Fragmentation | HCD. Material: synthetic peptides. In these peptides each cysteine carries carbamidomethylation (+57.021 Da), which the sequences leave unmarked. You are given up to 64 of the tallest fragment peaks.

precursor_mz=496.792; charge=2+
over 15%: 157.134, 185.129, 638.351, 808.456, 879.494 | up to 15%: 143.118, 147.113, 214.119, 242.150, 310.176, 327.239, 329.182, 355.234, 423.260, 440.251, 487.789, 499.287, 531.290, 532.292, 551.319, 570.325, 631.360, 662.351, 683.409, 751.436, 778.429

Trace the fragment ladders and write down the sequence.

Precursor m/z 496.792, charge 2+, neutral mass 991.569 Da.

For the y series, read from the C-terminus and start from water plus a proton (19.018):
y1 147.113: +128.095 = K
y2 310.176: +163.063 = Y
y3 423.260: +113.084 = L/I
y4 551.319: +128.059 = Q
y5 638.351: +87.032 = S
y6 751.436: +113.085 = L/I
y7 808.456: +57.020 = G
y8 879.494: +71.038 = A
The last y ion falls 113.08 short of MH+, which corresponds to L/I

b ladder from the N-terminus, baseline proton = 1.007:
b2 185.129: +184.122 = a gap that may be A + L/I (this step gives no order)
b3 242.150: +57.021 = G
b4 355.234: +113.084 = L/I
b6 570.325: +215.091 = a gap that may be N + T, or Q + S (this step gives no order)
b7 683.409: +113.084 = L/I
Final b -> MH+ less water: 291.16 = a gap that may be K + Y (this step gives no order)

Record: peptide IAGLSQIYK, matched; mass 991.570 Da, calculated. These steps cannot tell L from I.

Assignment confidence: 0.99
What each peak is: 808.456 = y7; 879.494 = y8; 185.129 = b2; 157.134 = a2; 638.351 = y5; 242.150 = b3; 327.239 = a4; 310.176 = y2; 751.436 = y6; 147.113 = y1; 440.251 = y8 2+; 355.234 = b4; 423.260 = y3; 551.319 = y4; 570.325 = b6; 329.182 = int. LSQ; 487.789 = precursor-H2O 2+; 683.409 = b7